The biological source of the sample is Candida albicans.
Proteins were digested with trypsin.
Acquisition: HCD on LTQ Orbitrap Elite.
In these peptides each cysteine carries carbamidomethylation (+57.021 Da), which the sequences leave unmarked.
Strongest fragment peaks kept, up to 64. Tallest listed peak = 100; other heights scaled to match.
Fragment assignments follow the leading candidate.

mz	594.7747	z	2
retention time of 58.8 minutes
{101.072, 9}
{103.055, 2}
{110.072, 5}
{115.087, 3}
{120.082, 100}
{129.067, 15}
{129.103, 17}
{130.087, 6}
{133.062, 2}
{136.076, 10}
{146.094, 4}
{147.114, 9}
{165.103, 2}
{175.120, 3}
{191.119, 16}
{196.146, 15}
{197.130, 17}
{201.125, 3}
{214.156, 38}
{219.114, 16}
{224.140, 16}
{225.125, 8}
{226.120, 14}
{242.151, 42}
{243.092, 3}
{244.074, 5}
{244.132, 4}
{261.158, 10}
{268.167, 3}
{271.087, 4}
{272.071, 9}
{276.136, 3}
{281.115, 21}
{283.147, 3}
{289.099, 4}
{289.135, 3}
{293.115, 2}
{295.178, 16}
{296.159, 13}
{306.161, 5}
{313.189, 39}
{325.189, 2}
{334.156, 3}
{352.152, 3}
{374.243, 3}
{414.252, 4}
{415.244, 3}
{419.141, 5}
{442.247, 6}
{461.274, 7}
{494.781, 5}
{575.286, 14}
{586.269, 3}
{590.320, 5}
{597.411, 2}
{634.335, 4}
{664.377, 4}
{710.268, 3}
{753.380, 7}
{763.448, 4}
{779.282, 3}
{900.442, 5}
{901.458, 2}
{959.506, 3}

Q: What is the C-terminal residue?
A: Lysine, i.e. K.

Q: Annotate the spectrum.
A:
- 101.07: a1
- 120.08: immonium F
- 129.10: y1-H2O
- 130.09: y1-NH3
- 136.08: immonium Y
- 147.11: y1
- 244.13: y2-NH3
- 261.16: y2
- 271.09: b2-H2O
- 272.07: b2-NH3
- 289.10: b2
- 374.24: y3
- 419.14: b3-NH3
- 461.27: y4
- 586.27: prec-NH3++
- 590.32: y5
- 710.27: b5-H2O
- 753.38: y6

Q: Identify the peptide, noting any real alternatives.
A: QCFYESLNK
Match confidence: 0.99

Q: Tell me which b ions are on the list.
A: b2.

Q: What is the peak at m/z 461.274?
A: m/z 461.274 corresponds to y4, i.e. the last 4 residues (SLNK), charge 1+.

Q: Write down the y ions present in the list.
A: y1, y2, y3, y4, y5 and y6.